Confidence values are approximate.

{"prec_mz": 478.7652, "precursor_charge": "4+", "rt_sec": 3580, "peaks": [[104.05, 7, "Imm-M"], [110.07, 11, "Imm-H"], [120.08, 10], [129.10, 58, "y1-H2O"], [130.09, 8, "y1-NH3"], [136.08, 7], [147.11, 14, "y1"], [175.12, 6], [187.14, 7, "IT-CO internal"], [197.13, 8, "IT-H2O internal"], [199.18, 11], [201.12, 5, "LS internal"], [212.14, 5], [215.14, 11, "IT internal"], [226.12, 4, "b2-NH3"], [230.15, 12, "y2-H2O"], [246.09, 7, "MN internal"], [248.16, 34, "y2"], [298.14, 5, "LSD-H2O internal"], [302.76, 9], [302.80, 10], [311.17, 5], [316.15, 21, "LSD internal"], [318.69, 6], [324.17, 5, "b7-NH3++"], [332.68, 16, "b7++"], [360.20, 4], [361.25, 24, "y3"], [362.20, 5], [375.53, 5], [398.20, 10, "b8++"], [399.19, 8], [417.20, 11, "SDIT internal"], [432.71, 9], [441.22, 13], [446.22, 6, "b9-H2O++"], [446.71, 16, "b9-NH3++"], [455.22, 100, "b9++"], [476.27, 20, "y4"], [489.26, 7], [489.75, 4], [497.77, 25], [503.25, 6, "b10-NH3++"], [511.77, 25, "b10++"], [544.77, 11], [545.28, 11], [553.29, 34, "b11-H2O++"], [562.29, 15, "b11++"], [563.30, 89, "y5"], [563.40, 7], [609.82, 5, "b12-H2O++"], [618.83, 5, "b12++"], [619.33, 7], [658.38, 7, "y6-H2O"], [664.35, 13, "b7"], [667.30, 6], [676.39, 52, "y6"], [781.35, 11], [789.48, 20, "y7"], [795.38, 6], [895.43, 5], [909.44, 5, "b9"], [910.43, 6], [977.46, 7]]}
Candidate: KNGGLGHMNITLLSDITK
Match probability: 0.50
Lower-ranked matches: KNGGLGHMNITLLSDLTK (0.50)
The I/L forms fit the peaks equally well.
Observed mass: 1911.032 Da

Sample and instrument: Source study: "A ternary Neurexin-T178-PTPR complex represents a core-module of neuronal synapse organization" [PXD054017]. Organisms in this study: Mus musculus and Rattus norvegicus. The protease here was trypsin. Fragmentation | HCD.